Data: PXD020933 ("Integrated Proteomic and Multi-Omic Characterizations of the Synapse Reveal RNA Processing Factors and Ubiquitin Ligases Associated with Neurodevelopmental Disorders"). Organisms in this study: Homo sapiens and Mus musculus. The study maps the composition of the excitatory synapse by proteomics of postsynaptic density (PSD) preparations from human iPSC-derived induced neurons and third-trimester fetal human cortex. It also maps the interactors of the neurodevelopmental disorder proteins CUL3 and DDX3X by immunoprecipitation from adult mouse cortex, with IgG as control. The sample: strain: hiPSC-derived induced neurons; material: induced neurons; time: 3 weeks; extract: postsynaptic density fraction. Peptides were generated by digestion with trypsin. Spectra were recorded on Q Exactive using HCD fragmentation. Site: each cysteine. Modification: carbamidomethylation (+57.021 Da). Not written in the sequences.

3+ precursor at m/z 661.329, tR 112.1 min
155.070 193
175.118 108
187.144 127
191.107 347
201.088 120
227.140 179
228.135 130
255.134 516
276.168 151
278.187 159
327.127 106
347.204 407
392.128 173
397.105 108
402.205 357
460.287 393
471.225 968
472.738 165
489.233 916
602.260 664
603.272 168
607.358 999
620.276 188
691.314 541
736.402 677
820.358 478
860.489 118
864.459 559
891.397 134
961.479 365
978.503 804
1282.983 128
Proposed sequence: [+26.0157]-LDFSMAEALNQEFLATR
Confidence: 0.90
Also possible: nothing close
Calculated monoisotopic mass: 1980.9615 Da; Bond coverage: 15 of 16; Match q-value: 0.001; Neutral mass: 1980.965 Da; Order not shown by the fragments: L1-D2
Fragment ions:
- y1, 175.118
- y2, 276.168
- y3, 347.204
- y4, 460.287
- y5, 607.358
- y6, 736.402
- y7, 864.459
- y8, 978.503
- b2, 255.134
- b3, 402.205
- b4, 489.233
- b5, 620.276
- b6, 691.314
- b7, 820.358
- b8, 891.397
- y8-17, 961.479
- b4-18, 471.225
- b5-18, 602.260
- a2, 227.140
- internal AE, 201.088
- internal LN, 228.135